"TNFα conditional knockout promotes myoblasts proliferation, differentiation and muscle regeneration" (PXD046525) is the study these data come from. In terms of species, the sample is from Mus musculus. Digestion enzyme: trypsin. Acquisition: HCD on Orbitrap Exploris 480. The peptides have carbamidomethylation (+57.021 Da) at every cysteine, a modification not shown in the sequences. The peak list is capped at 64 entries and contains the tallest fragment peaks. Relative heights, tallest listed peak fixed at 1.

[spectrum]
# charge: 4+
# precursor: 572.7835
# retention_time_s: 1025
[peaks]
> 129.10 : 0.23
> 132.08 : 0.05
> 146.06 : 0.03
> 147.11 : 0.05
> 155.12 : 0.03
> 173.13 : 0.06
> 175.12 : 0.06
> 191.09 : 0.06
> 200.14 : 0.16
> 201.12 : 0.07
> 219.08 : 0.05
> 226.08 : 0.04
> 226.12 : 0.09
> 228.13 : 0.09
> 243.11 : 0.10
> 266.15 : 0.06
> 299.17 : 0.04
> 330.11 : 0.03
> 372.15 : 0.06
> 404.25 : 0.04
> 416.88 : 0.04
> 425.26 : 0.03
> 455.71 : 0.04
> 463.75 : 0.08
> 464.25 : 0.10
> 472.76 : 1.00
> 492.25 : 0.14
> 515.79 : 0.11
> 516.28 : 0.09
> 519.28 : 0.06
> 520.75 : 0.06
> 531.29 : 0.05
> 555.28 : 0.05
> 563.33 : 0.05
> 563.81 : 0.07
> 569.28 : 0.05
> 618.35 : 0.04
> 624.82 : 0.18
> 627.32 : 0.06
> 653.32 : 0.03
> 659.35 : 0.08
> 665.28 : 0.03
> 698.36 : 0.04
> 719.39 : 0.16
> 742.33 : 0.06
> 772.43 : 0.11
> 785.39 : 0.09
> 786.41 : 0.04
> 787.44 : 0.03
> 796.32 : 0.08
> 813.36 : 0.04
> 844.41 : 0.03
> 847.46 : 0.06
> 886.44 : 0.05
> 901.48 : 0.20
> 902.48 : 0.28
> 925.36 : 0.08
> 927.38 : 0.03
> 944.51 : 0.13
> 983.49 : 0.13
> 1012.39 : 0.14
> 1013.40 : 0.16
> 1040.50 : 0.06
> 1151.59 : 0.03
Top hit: NLAPHHASPDPPAPTSASDLHR
ID confidence: almost certain, 99%
Other contenders: -
Theoretical neutral mass: 2287.1094 Da | Precursor error: -2.0 ppm | Intensity explained: 24% | Cleavages seen: 11 of 21 | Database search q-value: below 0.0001 | Precursor neutral mass: 2287.105 Da
Fragment ions: y1 = 175.12; y3 = 425.26; y5 = 627.32; y6 = 698.36; y7 = 785.39; y8 = 886.44; y9 = 983.49; y9 2+ = 492.25; y11 = 1151.59; y12 2+ = 624.82; y12 3+ = 416.88; b2 = 228.13; b3 = 299.17; b10 = 1040.50; b10 2+ = 520.75; b11 2+ = 569.28; b13 2+ = 653.32; a2 = 200.14; PPA internal = 266.15
Another precursor seems to contribute: MSEMEEEMK/2 at m/z 572.22, with y1 = 147.11; b2 = 219.08; y5 = 665.28; y6 = 796.32; y7 = 925.36; y8 = 1012.39